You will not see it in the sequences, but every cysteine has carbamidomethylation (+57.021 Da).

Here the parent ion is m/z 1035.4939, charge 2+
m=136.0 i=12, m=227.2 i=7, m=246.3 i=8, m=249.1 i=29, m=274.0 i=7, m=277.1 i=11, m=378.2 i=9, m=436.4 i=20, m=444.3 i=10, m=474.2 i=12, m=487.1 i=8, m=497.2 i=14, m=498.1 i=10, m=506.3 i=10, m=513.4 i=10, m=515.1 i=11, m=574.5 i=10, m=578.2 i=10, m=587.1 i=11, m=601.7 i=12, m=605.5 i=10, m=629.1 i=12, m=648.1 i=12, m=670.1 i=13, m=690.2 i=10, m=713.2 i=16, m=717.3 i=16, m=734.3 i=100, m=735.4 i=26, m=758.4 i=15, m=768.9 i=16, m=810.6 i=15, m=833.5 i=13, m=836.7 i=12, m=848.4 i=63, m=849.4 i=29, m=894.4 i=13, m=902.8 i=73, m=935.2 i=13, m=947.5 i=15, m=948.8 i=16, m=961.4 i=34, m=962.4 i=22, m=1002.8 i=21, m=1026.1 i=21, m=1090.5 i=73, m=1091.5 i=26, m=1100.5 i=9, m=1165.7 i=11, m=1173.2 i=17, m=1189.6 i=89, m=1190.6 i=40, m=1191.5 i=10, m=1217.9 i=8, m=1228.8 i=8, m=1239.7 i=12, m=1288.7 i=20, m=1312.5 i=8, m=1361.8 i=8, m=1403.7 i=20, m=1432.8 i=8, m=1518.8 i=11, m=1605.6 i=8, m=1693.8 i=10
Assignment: LYTSSDDVVELNPSNFNR
P(correct): 0.99
Lower-ranked matches: -
Monoisotopic mass: 2068.9702 Da; Precursor mass error: +1.5 ppm; Matched intensity: 50%; Species: Danio rerio
Marked peaks: 734.3 [y(6)+] | 1189.6 [y(10)+] | 1090.5 [y(9)+] | 848.4 [y(7)+] | 1190.6 [y(10)+ iso1] | 961.4 [y(8)+] | 249.1 [a(2)+] | 849.4 [y(7)+ iso1] | 1091.5 [y(9)+ iso1] | 735.4 [y(6)+ iso1] | 1403.7 [y(12)+] | 1288.7 [y(11)+] | 717.3 [y(6)-NH3+] | 136.0 [Imm-Y] | 277.1 [b(2)+] | 1518.8 [y(13)+] | 378.2 [b(3)+] | 1605.6 [y(14)+]

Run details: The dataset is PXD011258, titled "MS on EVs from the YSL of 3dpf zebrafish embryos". Source species: Danio rerio. Experimental condition: material: extracellular vesicles. Proteins were subjected to digestion with trypsin. Instrument: LTQ Orbitrap, HCD. Fragment masses are of low resolution, good to about 0.5 m/z.